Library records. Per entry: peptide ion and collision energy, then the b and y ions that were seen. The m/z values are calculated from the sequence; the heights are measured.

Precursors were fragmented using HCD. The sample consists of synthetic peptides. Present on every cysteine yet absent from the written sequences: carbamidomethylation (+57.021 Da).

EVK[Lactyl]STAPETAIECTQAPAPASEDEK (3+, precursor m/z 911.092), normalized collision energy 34
147.113	29	y1
229.118	5	b2
276.155	9	y2
388.177	7	y7++
429.234	13	b3
607.257	21	y5
688.351	8	b6
775.347	100	y7
846.384	16	y8
909.415	9	y17++
943.437	91	y9
973.936	12	y18++
1014.474	37	y10
1015.494	18	b9
1243.580	9	y12

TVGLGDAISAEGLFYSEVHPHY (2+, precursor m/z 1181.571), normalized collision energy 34
201.123	46	b2
258.145	66	b3
319.140	57	y2
416.193	72	y3
553.252	25	y4
652.320	26	y5
868.395	18	y7
1031.458	23	y8
1178.526	49	y9
1291.611	20	y10
1348.632	63	y11
1477.675	40	y12
1548.712	32	y13
1635.744	100	y14

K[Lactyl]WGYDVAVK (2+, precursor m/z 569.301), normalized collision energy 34
147.113	56	y1
246.181	23	y2
317.218	25	y3
387.203	16	b2
416.287	11	y4
444.224	9	b3
531.314	9	y5
694.377	9	y6
722.314	8	b5
751.398	100	y7
892.420	11	b7
937.478	39	y8

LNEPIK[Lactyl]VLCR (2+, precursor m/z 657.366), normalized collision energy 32
175.119	23	y1
228.134	100	b2
357.177	30	b3
384.219	2	b6++
430.755	38	y6++
454.230	1	b4
543.802	3	y8++
547.302	3	y4
567.314	2	b5
767.430	2	b6
979.582	1	b8

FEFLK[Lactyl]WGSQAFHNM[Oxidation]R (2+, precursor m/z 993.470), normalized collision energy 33
175.119	26	y1
277.118	100	b2
424.187	75	b3
436.197	10	y3
532.241	22	y9++
537.271	15	b4
573.256	11	y4
725.338	11	y11++
855.414	17	y13++
919.420	17	y7
1063.474	56	y9
1249.553	53	y10

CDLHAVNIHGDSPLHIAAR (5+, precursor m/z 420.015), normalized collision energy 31
175.119	63	y1
246.156	38	y2
263.608	11	b4++
276.065	7	b2
284.172	42	y5++
299.126	5	b5++
317.193	72	y3
346.189	18	y10+++
348.660	7	b6++
354.171	9	b9+++
373.178	8	b10+++
389.149	6	b3
389.240	22	y7++
391.876	28	y11+++
405.682	7	b7++
411.521	2	b11+++
429.570	10	y12+++
430.277	100	y4
432.756	17	y8++
440.531	28	b12+++
467.585	24	y13+++
500.607	26	y14+++
518.780	62	y10++
524.286	34	y15+++
526.208	10	b4
556.263	2	b15+++
559.264	5	b10++
567.336	34	y5
569.973	11	y16+++
587.310	26	y11++
597.245	3	b5
616.777	1	b11++
660.294	33	b12++
680.420	2	y6
765.362	8	b14++
777.473	4	y7
810.356	11	b7
923.440	1	b8
1036.553	3	y10

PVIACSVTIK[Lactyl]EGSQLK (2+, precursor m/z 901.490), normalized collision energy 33
147.113	6	y1
197.128	100	b2
260.197	5	y2
310.213	41	b3
381.250	19	b4
388.255	4	y3
475.287	6	y4
532.309	26	y5
661.352	21	y6
861.468	33	y7
974.552	16	y8
1075.599	38	y9
1174.668	15	y10
1261.700	26	y11

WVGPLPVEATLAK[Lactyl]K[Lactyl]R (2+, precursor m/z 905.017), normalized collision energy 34
175.119	31	y1
286.155	3	b2
375.235	7	y2
530.803	3	y8++
575.351	5	y3
628.864	11	y10++
646.388	13	y4
759.472	7	y5
860.520	13	y6
931.557	24	y7
1060.600	26	y8
1159.668	13	y9
1256.721	100	y10
1369.805	7	y11
1466.858	6	y12
1523.879	23	y13

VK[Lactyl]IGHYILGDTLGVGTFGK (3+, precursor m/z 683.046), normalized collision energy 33
147.113	9	y1
204.134	19	y2
300.192	31	b2
304.182	14	b5++
351.203	27	y3
385.713	47	b6++
389.727	1	y8++
413.276	5	b3
442.255	10	b7++
452.250	12	y4
470.297	2	b4
498.797	2	b8++
509.272	50	y5
527.308	2	b9++
584.822	7	b10++
607.356	51	b5
608.340	19	y6
635.346	7	b11++
665.362	100	y7
770.420	49	b6
778.446	28	y8
879.493	15	y9
883.504	42	b7
974.531	3	y18++
994.520	9	y10
996.588	17	b8
1051.542	36	y11
1053.609	4	b9
1164.626	20	y12
1168.636	17	b10
1269.684	10	b11
1277.710	5	y13
1439.789	4	b13
1440.773	5	y14